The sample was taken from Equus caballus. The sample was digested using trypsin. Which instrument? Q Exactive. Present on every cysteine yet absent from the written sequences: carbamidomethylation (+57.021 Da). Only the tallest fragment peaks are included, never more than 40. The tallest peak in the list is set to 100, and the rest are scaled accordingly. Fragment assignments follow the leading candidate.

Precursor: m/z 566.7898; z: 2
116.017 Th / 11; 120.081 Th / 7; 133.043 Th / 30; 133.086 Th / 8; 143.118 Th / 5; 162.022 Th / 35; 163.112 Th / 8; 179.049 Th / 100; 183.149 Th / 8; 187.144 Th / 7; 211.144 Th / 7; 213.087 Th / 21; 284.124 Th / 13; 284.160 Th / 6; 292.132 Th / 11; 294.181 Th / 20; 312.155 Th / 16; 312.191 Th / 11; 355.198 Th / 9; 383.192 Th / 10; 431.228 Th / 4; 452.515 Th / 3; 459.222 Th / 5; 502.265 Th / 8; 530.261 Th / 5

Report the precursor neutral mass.
It is 1131.565 Da, since (m/z − 1.00728) × 2 gives that value.

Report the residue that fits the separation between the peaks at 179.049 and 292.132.
The interval measures 113.083 and matches leucine or isoleucine (L/I), residue mass 113.084.

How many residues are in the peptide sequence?
Length: 10 residues.

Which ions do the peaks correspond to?
y1 179.049; Imm-C(cam) 133.043; PLT-H2O internal 294.181; PDV internal 312.155; b3 284.124; y2 292.132; PLT internal 312.191; b4 383.192; a4 355.198; a5 502.265; Imm-F 120.081; PDVF internal 459.222; b5 530.261

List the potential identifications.
APDVFPLTIC
P(correct): 0.99

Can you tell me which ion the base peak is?
At m/z 179.049 the ion is y1, which denotes the last residue (C), charge 1+.

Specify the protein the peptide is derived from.
Immunoglobulin heavy constant mu (IGHM, H9GZQ9), residues 135 to 144.

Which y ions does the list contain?
y1 and y2.

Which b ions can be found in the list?
b3, b4 and b5.